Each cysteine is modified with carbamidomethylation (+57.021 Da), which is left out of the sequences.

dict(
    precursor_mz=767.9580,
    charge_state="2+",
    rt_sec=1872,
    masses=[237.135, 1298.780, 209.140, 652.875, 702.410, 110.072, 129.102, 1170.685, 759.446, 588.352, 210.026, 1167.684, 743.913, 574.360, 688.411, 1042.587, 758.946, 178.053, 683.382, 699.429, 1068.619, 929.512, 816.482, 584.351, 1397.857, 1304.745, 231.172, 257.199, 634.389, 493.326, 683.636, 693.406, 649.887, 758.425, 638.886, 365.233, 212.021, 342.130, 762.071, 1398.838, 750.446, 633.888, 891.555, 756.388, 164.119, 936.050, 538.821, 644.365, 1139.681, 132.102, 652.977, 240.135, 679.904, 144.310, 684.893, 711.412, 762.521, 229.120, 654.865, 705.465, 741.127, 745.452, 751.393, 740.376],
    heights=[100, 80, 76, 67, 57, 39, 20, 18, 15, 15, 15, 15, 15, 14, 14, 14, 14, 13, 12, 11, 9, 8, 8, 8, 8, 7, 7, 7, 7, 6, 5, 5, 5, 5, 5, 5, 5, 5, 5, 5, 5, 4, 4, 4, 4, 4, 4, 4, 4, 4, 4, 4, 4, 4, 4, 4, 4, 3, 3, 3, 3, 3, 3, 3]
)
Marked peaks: 132.102 [y1]; 231.172 [y2]; 644.365 [y6]; 929.512 [y8]; 1042.587 [y9]; 1170.685 [y10]; 1298.780 [y11]; 649.887 [y11(2+)]; 1397.857 [y12]; 699.429 [y12(2+)]; 237.135 [b2]; 365.233 [b3]; 493.326 [b4]; 891.555 [b7]; 538.821 [b9(2+)]; 588.352 [b10(2+)]; 1304.745 [b11]; 652.875 [b11(2+)]; 702.410 [b12(2+)]; 693.406 [b12-H2O(2+)]; 209.140 [a2]; 758.946 [parent-H2O(2+)]; 759.446 [parent-NH3(2+)]; 229.120 [VE internal]; 257.199 [KK internal]; 110.072 [immonium H]
Top hit: HVKKIREGQVEVL
Probability correct: 99%
Modified residues: none
Calculated mass: 1533.8991 Da
Precursor mass error: +1.5 ppm
Bonds covered: 10 of 12
Protein match: Caveolae-associated protein 1 (CAVIN1, Q6NZI2)
Position in protein: 324-336
Precursor neutral mass: 1533.901 Da
Order taken from the database: R6-E7, G8-Q9

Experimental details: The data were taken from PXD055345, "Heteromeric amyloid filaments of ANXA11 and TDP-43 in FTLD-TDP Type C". Species: Homo sapiens. Sample details: material: prefrontal cortex, sarkosyl-insoluble filament extract; clinical group: FTLD-TDP type C; extract: sarkosyl-insoluble, chymotrypsin digest; fraction: 3. For digestion, chymotrypsin was used. Tandem mass spectra were obtained on Q Exactive Plus by means of HCD fragmentation.